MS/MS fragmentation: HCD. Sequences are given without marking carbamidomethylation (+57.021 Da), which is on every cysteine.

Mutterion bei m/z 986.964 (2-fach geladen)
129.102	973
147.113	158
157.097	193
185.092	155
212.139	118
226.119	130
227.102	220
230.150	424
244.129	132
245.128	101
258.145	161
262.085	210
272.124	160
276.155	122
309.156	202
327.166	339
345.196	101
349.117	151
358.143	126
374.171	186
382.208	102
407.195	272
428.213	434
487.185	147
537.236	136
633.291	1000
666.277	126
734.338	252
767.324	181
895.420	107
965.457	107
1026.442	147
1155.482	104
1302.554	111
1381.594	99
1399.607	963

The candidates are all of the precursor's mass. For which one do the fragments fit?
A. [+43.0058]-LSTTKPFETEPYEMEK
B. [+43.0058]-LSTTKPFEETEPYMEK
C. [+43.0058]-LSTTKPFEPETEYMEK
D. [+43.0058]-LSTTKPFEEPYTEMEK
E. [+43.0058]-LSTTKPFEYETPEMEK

E, namely [+43.0058]-LSTTKPFEYETPEMEK. The matched b and y ions number 9 for A, 9 for B, 9 for C, 9 for D and 11 for E.

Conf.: very strong, 99%
Ion assignments: y5 at 633.291; a1 at 129.102; y11 at 1399.607; b4-H2O at 428.213; int TK at 230.150; b3-H2O at 327.166; y3 at 407.195; y6 at 734.338; int PE at 227.102; b1 at 157.097; int PFE at 374.171; int PFEYET at 767.324; y2-H2O at 258.145; y1 at 147.113; int PEME at 487.185; y8 at 1026.442; int PFEY at 537.236; b2 at 244.129; b2-H2O at 226.119; int PEM at 358.143; int PFEYE at 666.277; y2 at 276.155; int TK-H2O at 212.139; y10 at 1302.554; y9 at 1155.482; int PF at 245.128; y11-H2O at 1381.594